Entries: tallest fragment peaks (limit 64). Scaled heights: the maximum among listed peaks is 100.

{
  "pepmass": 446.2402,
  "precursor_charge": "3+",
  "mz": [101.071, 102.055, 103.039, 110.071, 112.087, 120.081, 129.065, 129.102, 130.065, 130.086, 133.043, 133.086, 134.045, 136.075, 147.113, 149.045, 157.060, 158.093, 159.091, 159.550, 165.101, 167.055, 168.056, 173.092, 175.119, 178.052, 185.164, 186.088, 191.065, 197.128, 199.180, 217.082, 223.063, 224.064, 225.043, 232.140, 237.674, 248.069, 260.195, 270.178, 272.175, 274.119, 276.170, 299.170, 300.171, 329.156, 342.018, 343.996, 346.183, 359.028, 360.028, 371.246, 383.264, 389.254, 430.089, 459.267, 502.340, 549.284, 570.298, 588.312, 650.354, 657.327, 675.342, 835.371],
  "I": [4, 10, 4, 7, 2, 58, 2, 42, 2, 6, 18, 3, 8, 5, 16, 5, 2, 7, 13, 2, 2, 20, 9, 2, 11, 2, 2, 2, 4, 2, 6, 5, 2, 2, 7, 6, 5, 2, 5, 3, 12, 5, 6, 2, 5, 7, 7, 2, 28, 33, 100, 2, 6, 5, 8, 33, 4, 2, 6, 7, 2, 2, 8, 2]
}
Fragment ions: 102.055 is Imm-E, 112.087 is Imm-R-NH3, 120.081 is Imm-F, 133.043 is Imm-C(cam), 158.093 is y_1-NH3, 175.119 is y_1, 232.140 is y_2, 276.170 is b_2, 329.156 is y_3-NH3, 346.183 is y_3, 371.246 is b_3-H2O, 389.254 is b_3, 459.267 is y_4, 502.340 is b_4, 570.298 is y_5-H2O, 588.312 is y_5, 657.327 is y_6-H2O, 675.342 is y_6, 835.371 is y_7
Best hit: FKLIC[+57.0215]SELNGR (99%)
Chemical formula: C58H97N17O17S
Calculated monoisotopic mass: 1335.6969 Da
Explained intensity: 37%
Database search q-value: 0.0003
Source protein: Calsyntenin-1 (CLSTN1, O94985)
Precursor neutral mass: 1335.699 Da
Order not fixed by the main ion series: F1-K2

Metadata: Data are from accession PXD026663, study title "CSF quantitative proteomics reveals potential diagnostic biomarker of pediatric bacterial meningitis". organism=Homo sapiens. Sample conditions: material: cerebrospinal fluid. Protease for the digest: trypsin. Spectra from Q Exactive. Charge deconvolution was applied to those fragments whose charge was readable.